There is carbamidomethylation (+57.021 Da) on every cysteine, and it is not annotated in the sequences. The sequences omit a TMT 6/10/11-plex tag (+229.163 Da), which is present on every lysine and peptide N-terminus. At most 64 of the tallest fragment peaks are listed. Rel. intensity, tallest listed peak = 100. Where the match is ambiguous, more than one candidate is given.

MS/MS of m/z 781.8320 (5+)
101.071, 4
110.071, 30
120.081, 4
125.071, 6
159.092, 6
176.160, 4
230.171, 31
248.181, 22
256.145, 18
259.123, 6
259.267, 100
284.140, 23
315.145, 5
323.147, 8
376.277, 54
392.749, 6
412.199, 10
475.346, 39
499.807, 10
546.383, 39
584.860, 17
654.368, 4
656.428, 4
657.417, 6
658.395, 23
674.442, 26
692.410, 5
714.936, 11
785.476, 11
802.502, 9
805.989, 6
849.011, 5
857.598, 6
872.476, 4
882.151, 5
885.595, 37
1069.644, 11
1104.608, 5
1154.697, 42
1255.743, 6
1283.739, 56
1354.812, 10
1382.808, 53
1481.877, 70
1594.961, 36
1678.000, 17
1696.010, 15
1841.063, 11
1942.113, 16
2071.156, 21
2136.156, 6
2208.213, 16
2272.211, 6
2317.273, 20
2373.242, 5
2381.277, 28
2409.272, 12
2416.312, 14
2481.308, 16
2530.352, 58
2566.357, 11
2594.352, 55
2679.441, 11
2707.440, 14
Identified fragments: {"376.277": "y1", "475.346": "y2", "546.383": "y3", "674.442": "y4", "802.502": "y5", "885.595": "b4", "1154.697": "b7", "1283.739": "b8", "1382.808": "b9", "1481.877": "b10", "1594.961": "b11", "1696.010": "b12", "2272.211": "b16", "2409.272": "b17", "2594.352": "b19", "2707.440": "b20", "656.428": "y4-18", "657.417": "y4-17", "785.476": "y5-17", "1678.000": "b12-18", "1841.063": "b13-18", "1942.113": "b14-64", "2071.156": "b15-64", "2208.213": "b16-64", "2416.312": "b18-64", "2530.352": "b19-64", "857.598": "a4", "1255.743": "a8", "1354.812": "a9", "2381.277": "a17", "2566.357": "a19", "2679.441": "a20", "256.145": "int PW-28", "284.140": "int PW", "315.145": "int WQ", "323.147": "int HAN", "412.199": "int PWQ", "101.071": "imm Q", "110.071": "imm H", "159.092": "imm W", "230.171": "whole tag"}
Peptide: ANLKPGDEVVITYM[Oxidation]EHHANIIPWQQAVK (very strong)
Backbone bonds with an ion: 16 of 27
Source protein: Cysteine desulfurase SufS (sufS, O32164)
Residues: 106-133
Organism: Bacillus subtilis
Precursor neutral mass: 3904.124 Da

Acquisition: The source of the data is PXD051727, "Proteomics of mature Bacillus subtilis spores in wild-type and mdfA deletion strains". Taxonomy: Bacillus subtilis PY79. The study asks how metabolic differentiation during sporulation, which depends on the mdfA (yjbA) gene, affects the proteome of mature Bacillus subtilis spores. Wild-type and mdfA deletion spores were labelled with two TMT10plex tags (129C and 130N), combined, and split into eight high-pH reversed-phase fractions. Recorded for this sample: strain: PY79; material: mature spores; extract: high pH reversed-phase peptide fraction; fraction: 6. Proteins were digested with trypsin. Data were collected on Orbitrap Fusion.